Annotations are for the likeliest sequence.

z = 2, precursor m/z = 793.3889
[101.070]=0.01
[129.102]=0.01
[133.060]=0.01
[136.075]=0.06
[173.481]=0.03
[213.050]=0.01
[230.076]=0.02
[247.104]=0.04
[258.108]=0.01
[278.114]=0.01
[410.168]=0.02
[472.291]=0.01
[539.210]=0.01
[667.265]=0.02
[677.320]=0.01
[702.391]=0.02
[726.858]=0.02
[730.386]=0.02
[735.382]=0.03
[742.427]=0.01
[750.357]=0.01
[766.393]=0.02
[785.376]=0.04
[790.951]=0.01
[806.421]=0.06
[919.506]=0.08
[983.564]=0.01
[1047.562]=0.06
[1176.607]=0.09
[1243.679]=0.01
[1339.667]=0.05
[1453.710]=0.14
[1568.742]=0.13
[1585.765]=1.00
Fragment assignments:
imm. Q	101.070
y1	133.060
imm. Y	136.075
y2-17	230.076
y2	247.104
y3	410.168
b4-64	472.291
y4	539.210
y5	667.265
b6	735.382
b7-64	742.427
b7	806.421
b8	919.506
b9-64	983.564
b9	1047.562
b10	1176.607
b11	1339.667
b12	1453.710
precursor	1585.765
Peptide: KLFM(ox)AQALQEYNN, secure, 99%
Molecular formula: C70H108N18O22S | Mass error: +1.7 ppm | Bond coverage: 7 of 12 | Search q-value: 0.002 | Protein match: Eukaryotic translation initiation factor 3 subunit H (EIF3H, O15372)

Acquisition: In terms of species, the sample is from Homo sapiens. Conditions of this sample: run type: fraction series; strain: SK-N-MC expressing HLA-A*02:01; material: cells; health: Ewing sarcoma; treatment: untreated; extract: HLA class I peptides (bb7.2 immunoprecipitation); fraction: 5. Protease: none. Acquisition was done on Orbitrap Fusion.